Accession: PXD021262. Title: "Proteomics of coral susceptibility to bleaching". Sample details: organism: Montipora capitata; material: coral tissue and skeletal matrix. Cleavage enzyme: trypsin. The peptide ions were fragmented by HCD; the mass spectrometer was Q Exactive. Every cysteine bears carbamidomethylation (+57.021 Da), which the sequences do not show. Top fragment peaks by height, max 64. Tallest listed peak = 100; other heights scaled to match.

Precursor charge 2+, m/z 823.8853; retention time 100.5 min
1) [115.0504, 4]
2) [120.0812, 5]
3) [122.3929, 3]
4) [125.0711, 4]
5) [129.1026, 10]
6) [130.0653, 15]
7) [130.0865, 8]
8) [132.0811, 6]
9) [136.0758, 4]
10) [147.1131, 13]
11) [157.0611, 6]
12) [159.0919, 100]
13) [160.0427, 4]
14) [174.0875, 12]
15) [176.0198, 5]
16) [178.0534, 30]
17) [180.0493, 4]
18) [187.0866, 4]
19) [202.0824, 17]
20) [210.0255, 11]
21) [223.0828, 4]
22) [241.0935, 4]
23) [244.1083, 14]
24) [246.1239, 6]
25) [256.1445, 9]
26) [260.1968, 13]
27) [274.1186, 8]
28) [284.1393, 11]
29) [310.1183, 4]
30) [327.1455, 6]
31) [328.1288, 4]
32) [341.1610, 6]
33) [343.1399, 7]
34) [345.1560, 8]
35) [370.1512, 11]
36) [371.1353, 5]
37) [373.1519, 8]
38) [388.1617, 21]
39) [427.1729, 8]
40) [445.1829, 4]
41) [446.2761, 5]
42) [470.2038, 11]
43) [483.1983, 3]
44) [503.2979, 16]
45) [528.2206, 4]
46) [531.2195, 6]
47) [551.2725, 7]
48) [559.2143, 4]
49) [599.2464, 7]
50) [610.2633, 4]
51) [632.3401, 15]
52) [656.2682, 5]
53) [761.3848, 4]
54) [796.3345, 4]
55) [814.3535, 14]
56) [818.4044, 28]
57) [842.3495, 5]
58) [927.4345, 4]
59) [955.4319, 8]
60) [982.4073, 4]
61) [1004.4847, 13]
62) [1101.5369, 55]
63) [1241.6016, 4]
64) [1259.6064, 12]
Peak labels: y1 at 147.1131, y2 at 260.1968, y3 at 446.2761, y4 at 503.2979, y5 at 632.3401, y6 at 761.3848, y7 at 818.4044, y8 at 1004.4847, y9 at 1101.5369, y9(2+) at 551.2725, y11 at 1259.6064, b2 at 202.0824, b3 at 388.1617, b4 at 445.1829, y1-18 at 129.1026, y1-17 at 130.0865, y11-18 at 1241.6016, b3-18 at 370.1512, b3-17 at 371.1353, b4-18 at 427.1729, b5-18 at 528.2206, a2 at 174.0875, int. WG at 244.1083, int. SW-28 at 246.1239, int. PW-28 at 256.1445, int. SW at 274.1186, int. PW at 284.1393, int. WGT-18 at 327.1455, int. PWG at 341.1610, int. WGT at 345.1560, int. WGE at 373.1519, int. PWGE at 470.2038, int. PWGEE at 599.2464, int. PWGEEG at 656.2682, W immonium at 159.0919
Peptide: NSWGTPWGEEGWLK
Confidence in the match: high
Elemental formula: C77H103N19O22
Precursor mass error: +2.1 ppm
Intensity explained: 73%
Stretches of unproven order: N1-S2